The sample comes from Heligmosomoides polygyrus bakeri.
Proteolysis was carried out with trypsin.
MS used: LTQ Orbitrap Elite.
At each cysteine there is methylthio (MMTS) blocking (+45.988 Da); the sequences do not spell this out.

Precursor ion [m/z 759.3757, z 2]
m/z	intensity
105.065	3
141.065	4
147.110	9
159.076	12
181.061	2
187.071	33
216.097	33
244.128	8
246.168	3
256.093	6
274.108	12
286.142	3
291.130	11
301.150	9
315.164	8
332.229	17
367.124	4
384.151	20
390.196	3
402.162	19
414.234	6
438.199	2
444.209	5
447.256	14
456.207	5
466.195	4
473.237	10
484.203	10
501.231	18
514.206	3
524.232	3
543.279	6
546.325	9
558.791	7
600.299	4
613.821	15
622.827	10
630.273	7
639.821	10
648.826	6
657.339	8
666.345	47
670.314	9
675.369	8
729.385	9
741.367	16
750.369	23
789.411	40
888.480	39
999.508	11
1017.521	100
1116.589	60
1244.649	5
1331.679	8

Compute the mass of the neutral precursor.
1516.737 Da, from (m/z − 1.00728) × 2.

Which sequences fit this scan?
1. GESQVEVNEVDGKK (prob. 0.99)

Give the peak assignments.
332.229 is y3; 447.256 is y4; 546.325 is y5; 675.369 is y6; 789.411 is y7; 888.480 is y8; 1017.521 is y9; 1116.589 is y10; 1244.649 is y11; 622.827 is y11++; 1331.679 is y12; 666.345 is y12++; 187.071 is b2; 402.162 is b4; 501.231 is b5; 630.273 is b6; 999.508 is y9-H2O; 613.821 is y11-H2O++; 657.339 is y12-H2O++; 256.093 is b3-H2O; 384.151 is b4-H2O; 484.203 is b5-NH3; 159.076 is a2; 473.237 is a5; 750.369 is precursor-H2O++; 216.097 is internal SQ; 301.150 is internal DGK; 315.164 is internal SQV; 444.209 is internal ESQV

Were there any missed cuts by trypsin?
The enzyme failed to cut after K13, giving a count of 1.

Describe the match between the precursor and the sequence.
The calculated m/z is 759.3757, so the error is 0.0 ppm.

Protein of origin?
Tr-type G domain-containing protein (HPBE_LOCUS10213, A0A183FR02), residues 91 to 104.

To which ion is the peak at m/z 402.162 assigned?
Ion b4 is the peak at m/z 402.162: the first 4 residues (GESQ), charge 1+.